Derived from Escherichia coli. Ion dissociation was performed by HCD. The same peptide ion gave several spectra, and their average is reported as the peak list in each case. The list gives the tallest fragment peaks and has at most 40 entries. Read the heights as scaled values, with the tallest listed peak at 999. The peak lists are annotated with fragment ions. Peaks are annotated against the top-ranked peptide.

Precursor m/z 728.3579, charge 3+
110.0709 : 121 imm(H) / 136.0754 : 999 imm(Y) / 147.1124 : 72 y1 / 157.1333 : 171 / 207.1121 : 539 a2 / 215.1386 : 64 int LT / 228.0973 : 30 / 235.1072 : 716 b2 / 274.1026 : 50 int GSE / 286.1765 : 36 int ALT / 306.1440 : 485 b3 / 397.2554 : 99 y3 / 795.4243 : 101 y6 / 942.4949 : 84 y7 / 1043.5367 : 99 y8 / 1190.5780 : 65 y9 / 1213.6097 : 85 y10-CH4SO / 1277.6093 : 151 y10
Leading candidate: YAALTGSELSM(+15.99)TFNFHHLK (prob. 0.99)
Taxon: Escherichia coli | Residues the ladder does not order: Y1-A2, L4-L9, N14-H16, H17-L18